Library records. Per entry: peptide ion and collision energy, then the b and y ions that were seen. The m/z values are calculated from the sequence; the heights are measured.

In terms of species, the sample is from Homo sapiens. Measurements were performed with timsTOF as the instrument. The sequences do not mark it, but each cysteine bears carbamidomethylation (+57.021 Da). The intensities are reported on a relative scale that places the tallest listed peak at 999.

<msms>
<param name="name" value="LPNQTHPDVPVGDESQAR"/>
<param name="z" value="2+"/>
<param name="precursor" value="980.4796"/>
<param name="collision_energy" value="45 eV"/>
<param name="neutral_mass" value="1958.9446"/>
<productMz>461.25 590.29 691.35 958.46 1269.61 1370.67 1406.67</productMz>
<RelativeIntensity>300 999 522 244 411 100 422</RelativeIntensity>
<assignment>"y4" "y5" "b6" "y9" "y12" "b13" "y13"</assignment>
</msms>

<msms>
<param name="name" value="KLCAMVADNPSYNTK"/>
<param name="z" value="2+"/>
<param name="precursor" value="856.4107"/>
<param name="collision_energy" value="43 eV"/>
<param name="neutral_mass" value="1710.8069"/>
<productMz>242.19 362.20 402.22 525.27 604.29 703.36 709.35 774.40 823.39 889.43 1003.47 1009.46 1108.53 1239.57</productMz>
<RelativeIntensity>451 663 461 384 519 999 432 346 624 547 375 749 855 240</RelativeIntensity>
<assignment>"b2" "y3" "b3" "y4" "b5" "b6" "y6" "b7" "y7" "b8" "b9" "y9" "y10" "y11"</assignment>
</msms>

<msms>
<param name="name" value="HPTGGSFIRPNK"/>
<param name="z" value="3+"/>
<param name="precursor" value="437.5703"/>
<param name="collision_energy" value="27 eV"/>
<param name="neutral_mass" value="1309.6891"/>
<productMz>235.12 261.16 336.17 358.21 450.21 477.25 537.24 582.80 587.32 627.39 684.31 774.46 918.52 975.54 1076.58</productMz>
<RelativeIntensity>612 511 859 271 581 372 325 635 999 503 349 496 534 472 519</RelativeIntensity>
<assignment>"b2" "y2" "b3" "y3" "b5" "b9++" "b6" "b11++" "y11++" "y5" "b7" "y6" "y8" "y9" "y10"</assignment>
</msms>

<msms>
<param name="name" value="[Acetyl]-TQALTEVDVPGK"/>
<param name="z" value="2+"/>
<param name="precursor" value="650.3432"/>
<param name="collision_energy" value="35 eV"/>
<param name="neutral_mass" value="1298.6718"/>
<productMz>204.13 301.19 343.16 400.26 557.29 614.35 900.43 999.50</productMz>
<RelativeIntensity>373 999 237 294 405 258 331 184</RelativeIntensity>
<assignment>"y2" "y3" "b3" "y4" "b5" "y6" "b8" "b9"</assignment>
</msms>

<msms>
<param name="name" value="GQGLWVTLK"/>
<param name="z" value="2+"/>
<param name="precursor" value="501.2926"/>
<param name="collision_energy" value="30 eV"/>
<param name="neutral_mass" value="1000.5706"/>
<productMz>186.09 243.11 260.20 361.24 460.31 646.39 759.48 816.50 944.56</productMz>
<RelativeIntensity>735 427 396 528 609 346 270 999 283</RelativeIntensity>
<assignment>"b2" "b3" "y2" "y3" "y4" "y5" "y6" "y7" "y8"</assignment>
</msms>

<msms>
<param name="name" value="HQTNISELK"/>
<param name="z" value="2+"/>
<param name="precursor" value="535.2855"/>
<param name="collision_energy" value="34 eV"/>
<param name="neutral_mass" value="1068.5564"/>
<productMz>260.20 266.12 367.17 389.24 476.27 481.22 594.30 681.33 703.40 804.45 810.37 932.50</productMz>
<RelativeIntensity>604 441 378 250 656 407 192 290 134 848 999 412</RelativeIntensity>
<assignment>"y2" "b2" "b3" "y3" "y4" "b4" "b5" "b6" "y6" "y7" "b7" "y8"</assignment>
</msms>